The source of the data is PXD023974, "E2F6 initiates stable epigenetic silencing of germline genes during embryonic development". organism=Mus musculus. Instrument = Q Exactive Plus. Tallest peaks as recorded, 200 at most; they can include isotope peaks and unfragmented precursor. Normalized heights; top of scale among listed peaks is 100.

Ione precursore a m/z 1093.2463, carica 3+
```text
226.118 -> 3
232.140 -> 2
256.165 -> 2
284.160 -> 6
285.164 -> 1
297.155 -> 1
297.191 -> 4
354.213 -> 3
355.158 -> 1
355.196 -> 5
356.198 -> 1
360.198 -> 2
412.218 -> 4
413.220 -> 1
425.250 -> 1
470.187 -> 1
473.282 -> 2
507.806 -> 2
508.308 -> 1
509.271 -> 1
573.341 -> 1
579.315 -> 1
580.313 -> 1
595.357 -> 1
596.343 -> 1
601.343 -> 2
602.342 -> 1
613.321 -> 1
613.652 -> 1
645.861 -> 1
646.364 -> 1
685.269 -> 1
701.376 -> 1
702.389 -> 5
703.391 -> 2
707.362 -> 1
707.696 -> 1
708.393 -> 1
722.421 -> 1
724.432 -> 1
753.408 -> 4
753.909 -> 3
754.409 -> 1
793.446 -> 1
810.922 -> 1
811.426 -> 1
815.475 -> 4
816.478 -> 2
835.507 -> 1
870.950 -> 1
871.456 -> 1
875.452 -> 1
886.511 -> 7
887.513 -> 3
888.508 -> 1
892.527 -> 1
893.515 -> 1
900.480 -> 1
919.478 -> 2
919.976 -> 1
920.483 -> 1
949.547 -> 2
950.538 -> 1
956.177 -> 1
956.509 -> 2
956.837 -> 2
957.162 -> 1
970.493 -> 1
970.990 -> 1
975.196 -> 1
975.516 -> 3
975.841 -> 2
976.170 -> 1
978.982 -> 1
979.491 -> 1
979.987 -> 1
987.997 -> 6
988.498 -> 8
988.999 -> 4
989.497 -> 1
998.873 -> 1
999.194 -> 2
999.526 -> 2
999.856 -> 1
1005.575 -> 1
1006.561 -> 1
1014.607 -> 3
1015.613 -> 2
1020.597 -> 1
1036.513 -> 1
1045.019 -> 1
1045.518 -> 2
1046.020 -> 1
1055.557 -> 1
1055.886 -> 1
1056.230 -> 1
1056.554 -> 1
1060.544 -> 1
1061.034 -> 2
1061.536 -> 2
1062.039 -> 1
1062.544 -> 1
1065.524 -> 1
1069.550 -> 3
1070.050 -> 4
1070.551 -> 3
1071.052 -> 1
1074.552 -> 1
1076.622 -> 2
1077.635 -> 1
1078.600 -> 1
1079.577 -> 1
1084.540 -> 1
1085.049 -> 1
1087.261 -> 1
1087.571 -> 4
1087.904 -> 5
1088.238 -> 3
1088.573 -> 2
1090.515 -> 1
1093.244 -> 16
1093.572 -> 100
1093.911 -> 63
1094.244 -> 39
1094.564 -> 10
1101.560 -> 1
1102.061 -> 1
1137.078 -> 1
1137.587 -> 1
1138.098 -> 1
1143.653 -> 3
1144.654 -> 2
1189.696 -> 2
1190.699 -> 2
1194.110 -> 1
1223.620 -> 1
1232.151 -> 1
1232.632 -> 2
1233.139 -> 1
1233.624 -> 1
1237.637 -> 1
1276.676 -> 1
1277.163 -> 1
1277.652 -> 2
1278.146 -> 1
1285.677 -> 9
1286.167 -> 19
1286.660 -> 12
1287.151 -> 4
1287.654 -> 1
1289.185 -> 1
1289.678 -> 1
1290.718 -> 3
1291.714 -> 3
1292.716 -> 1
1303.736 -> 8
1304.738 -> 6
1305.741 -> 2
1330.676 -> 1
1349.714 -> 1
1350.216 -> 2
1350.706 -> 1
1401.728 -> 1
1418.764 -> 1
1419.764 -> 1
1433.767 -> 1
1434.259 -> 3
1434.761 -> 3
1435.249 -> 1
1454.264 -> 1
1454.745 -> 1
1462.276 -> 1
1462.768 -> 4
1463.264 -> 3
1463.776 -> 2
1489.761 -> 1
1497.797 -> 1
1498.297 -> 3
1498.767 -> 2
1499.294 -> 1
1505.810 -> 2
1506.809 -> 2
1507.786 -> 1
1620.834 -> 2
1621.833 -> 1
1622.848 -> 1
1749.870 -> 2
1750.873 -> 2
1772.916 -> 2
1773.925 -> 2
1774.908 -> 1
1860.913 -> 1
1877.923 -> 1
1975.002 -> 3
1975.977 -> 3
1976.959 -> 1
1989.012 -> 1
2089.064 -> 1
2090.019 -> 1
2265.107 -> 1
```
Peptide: [+42.0106]-AGLAGPAKPSLALNPQEDSQFEKALTQIQGR
Probability: 0.99
PTMs: acetylation on the N-terminus | Elemental formula: C143H233N41O47 | Calculated mass: 3276.7103 Da | Precursor error: +2.1 ppm | From protein: MKI67 FHA domain-interacting nucleolar phosphoprotein (Nifk, Q91VE6) | Location: 2-32 | Taxon: Mus musculus
Assignments: 232.140 y2, 360.198 y3, 473.282 y4, 601.343 y5, 702.389 y6, 815.475 y7, 886.511 y8, 1014.607 y9, 507.806 y9^2, 1143.653 y10, 1290.718 y11, 645.861 y11^2, 1418.764 y12, 1505.810 y13, 753.408 y13^2, 1620.834 y14, 810.922 y14^2, 1749.870 y15, 875.452 y15^2, 1877.923 y16, 1975.002 y17, 987.997 y17^2, 2089.064 y18, 1045.019 y18^2, 1101.560 y19^2, 1137.078 y20^2, 1285.677 y23^2, 1349.714 y24^2, 1433.767 y26^2, 1462.276 y27^2, 1497.797 y28^2, 998.873 y28^3, 1055.557 y30^3, 284.160 b3, 355.196 b4, 412.218 b5, 509.271 b6, 580.313 b7, 708.393 b8, 1005.575 b11, 1076.622 b12, 1189.696 b13, 595.357 b13^2, 1303.736 b14, 1772.916 b18, 1401.728 y12-NH3, 701.376 y12-NH3^2, 1860.913 y16-NH3, 978.982 y17-H2O^2, 979.491 y17-NH3^2, 1036.513 y18-NH3^2, 1276.676 y23-H2O^2, 1223.620 b24-NH3^2, 1330.676 b26-NH3^2, 256.165 a3, 1087.571 p-NH3^3, 1093.244 p^3, 226.118 PQ internal, 297.155 AGPA internal, 297.191 PAK internal, 354.213 GPAK internal, 355.158 PQE internal, 470.187 PQED internal, 596.343 PSLALN internal, 285.164 b3 iso1, 356.198 b4 iso1, 413.220 b5 iso1, 508.308 y9^2 iso1, 602.342 y5 iso1, 646.364 y11^2 iso1, 703.391 y6 iso1, 753.909 y13^2 iso1, 754.409 y13^2 iso2, 811.426 y14^2 iso1, 816.478 y7 iso1, 887.513 y8 iso1, 888.508 y8 iso2, 979.987 y17-NH3^2 iso1, 988.498 y17^2 iso1, 988.999 y17^2 iso2, 989.497 y17^2 iso3, 999.194 y28^3 iso1, 999.526 y28^3 iso2, 999.856 y28^3 iso3, 1015.613 y9 iso1, 1045.518 y18^2 iso1, 1046.020 y18^2 iso2, 1055.886 y30^3 iso1, 1056.230 y30^3 iso2, 1056.554 y30^3 iso3, 1077.635 b12 iso1, 1087.904 p-NH3^3 iso1, 1088.238 p-NH3^3 iso2, 1088.573 p-NH3^3 iso3, 1102.061 y19^2 iso1, 1137.587 y20^2 iso1, 1138.098 y20^2 iso2, 1144.654 y10 iso1, 1190.699 b13 iso1, 1277.163 y23-H2O^2 iso1, 1277.652 y23-H2O^2 iso2, 1278.146 y23-H2O^2 iso3, 1286.167 y23^2 iso1, 1286.660 y23^2 iso2, 1287.151 y23^2 iso3, 1291.714 y11 iso1, 1292.716 y11 iso2, 1304.738 b14 iso1, 1305.741 b14 iso2, 1350.216 y24^2 iso1, 1350.706 y24^2 iso2, 1419.764 y12 iso1, 1434.259 y26^2 iso1, 1434.761 y26^2 iso2, 1435.249 y26^2 iso3, 1462.768 y27^2 iso1, 1463.264 y27^2 iso2, 1463.776 y27^2 iso3, 1498.297 y28^2 iso1, 1506.809 y13 iso1, 1621.833 y14 iso1, 1622.848 y14 iso2, 1750.873 y15 iso1, 1773.925 b18 iso1, 1774.908 b18 iso2, 1975.977 y17 iso1, 1976.959 y17 iso2